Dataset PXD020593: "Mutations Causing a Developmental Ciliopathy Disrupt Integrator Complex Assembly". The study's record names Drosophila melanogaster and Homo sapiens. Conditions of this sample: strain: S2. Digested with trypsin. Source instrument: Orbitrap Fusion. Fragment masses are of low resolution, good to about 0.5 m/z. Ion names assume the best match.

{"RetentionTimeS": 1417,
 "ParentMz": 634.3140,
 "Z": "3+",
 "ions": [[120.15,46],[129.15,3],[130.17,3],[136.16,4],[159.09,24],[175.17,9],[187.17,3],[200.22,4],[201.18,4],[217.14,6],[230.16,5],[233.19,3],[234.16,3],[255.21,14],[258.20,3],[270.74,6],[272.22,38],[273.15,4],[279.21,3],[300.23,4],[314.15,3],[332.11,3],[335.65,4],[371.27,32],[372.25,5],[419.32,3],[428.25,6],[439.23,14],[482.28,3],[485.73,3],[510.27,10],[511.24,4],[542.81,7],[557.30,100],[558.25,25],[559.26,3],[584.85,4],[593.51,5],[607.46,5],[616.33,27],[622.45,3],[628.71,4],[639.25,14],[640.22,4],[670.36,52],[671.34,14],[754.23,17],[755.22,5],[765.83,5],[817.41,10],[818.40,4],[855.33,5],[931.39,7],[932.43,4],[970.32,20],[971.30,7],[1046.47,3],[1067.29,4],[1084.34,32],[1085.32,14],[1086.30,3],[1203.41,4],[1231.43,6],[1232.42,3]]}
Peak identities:
175.17: y1
272.22: y2
371.27: y3
557.30: y4
279.21: y4^2
670.36: y5
335.65: y5^2
817.41: y6
931.39: y7
1046.47: y8
439.23: b4
510.27: b5
639.25: b6
754.23: b7
855.33: b8
428.25: b8^2
970.32: b9
485.73: b9^2
1084.34: b10
542.81: b10^2
1231.43: b11
616.33: b11^2
765.83: b13^2
255.21: y2-NH3
129.15: a1
120.15: imm. F
159.09: imm. W
372.25: y3 13C
511.24: b5 13C
558.25: y4 13C
640.22: b6 13C
671.34: y5 13C
755.22: b7 13C
818.40: y6 13C
932.43: y7 13C
971.30: b9 13C
1085.32: b10 13C
1232.42: b11 13C
Putative peptide: RGPQAEDTDNFLWVPR
Estimated probability: 99%
Modified residues: none
Theoretical neutral mass: 1899.9228 Da
Error: -1.4 ppm
Explained intensity: 86%
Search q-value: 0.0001
Source protein: Golgi to ER traffic protein 4 homolog (CG9853, Q9VN19)
Residues: 95-110
Taxon: Drosophila melanogaster
Observed mass: 1899.920 Da
Residues the ladder does not order: R1-Q4